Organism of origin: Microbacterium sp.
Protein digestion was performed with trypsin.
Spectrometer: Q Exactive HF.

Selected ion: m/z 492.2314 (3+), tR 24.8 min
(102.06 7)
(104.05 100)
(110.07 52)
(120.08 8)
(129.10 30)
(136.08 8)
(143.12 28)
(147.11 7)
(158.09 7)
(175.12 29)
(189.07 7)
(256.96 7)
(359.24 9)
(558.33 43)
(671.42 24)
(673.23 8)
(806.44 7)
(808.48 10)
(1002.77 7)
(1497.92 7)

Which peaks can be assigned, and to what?
y1 +R at 175.12, y3 +LA at 359.24, y5 +AQ at 558.33, y6 +I at 671.42, y7 +H at 808.48, b2 +MG at 189.07, y1-NH3 at 158.09, E immonium at 102.06, M immonium at 104.05, H immonium at 110.07

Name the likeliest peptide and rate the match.
  MGDM(ox)SEHIAQLAR - strong, 85%
  M(ox)GDMSEHIAQLAR - very weak, 10%

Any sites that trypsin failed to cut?
None were missed.

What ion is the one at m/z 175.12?
The ion at m/z 175.12 is y1, corresponding to the last residue (R), charge 1+.

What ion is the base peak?
The ion M immonium gives the peak at m/z 104.05; it corresponds to the immonium ion of methionine.

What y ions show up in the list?
y1, y3, y5, y6 and y7.